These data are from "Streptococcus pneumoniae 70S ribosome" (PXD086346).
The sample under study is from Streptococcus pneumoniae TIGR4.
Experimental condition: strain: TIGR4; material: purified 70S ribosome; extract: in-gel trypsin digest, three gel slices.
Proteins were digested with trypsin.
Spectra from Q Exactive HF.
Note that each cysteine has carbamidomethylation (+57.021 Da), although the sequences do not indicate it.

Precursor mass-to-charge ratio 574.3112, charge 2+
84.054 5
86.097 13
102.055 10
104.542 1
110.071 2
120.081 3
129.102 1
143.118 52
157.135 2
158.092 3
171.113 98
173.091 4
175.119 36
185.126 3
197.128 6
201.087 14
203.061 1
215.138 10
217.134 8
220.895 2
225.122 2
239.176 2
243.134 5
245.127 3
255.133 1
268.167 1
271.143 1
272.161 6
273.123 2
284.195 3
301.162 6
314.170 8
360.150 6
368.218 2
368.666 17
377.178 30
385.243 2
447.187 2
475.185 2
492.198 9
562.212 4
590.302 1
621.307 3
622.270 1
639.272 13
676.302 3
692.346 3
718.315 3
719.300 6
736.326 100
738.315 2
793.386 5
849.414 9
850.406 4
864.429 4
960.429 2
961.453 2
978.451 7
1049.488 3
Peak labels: 175.119 (y1 +R), 621.307 (y5), 692.346 (y6 +A), 793.386 (y7 +T), 864.429 (y8 +A), 171.113 (b2 +VA), 284.195 (b3 +L), 158.092 (y1-NH3), 143.118 (a2), 447.187 (ESVM internal), 86.097 (L/I immonium), 102.055 (E immonium)
Candidates, best first: {"VALATAESVMR": "99%"}
Calculated monoisotopic mass: 1146.6067 Da; Intensity explained: 41%; Cleavages seen: 6 of 10; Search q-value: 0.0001; Protein: Bifunctional protein GlmU (glmU, Q97R46); Residues whose order the peaks leave open: V1-A2, E7-M10
Likely also present: VAELPFDSDR [z=2] - 377.178 (y3), 639.272 (y5), 736.326 (y6), 849.414 (y7), 978.451 (y8), 1049.488 (y9)